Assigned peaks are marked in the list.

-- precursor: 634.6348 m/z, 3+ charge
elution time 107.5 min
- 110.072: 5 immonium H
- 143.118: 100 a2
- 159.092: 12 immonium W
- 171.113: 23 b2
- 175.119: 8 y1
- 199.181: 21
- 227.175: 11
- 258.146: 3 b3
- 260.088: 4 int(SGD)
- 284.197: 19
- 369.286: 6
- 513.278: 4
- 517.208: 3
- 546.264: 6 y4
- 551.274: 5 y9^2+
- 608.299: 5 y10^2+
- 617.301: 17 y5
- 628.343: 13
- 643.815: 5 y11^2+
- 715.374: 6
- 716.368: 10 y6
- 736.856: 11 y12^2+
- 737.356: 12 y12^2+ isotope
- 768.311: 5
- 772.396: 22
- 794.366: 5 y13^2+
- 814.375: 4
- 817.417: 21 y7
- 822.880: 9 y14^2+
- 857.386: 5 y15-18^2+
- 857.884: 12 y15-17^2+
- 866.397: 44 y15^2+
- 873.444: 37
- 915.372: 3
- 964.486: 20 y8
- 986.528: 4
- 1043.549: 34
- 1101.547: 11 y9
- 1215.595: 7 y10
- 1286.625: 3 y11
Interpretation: GISGDWANHFTVAQNER, high
Mods: none | Calculated monoisotopic mass: 1900.8816 Da | Error: +0.5 ppm | Intensity explained: 65% | Cleavages seen: 13 of 16 | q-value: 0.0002 | From protein: Sulfotransferase (SULT1E1, F1NMA2) | Residues: 258-274 | Precursor neutral mass: 1900.883 Da
Probable co-eluting peptide: LLGLTGSPEQVR, charge 2, m/z 635.36; its peaks: 227.175 is b2 | 284.197 is b3 | 628.343 is y5 | 715.374 is y6 | 772.396 is y7 | 873.444 is y8 | 986.528 is y9 | 1043.549 is y10

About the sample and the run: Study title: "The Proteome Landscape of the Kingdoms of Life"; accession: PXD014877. Conditions of this sample: organism: Gallus gallus; fraction: high-pH fraction 7. enzyme=trypsin. The instrument was Q Exactive, and the fragmentation method was HCD.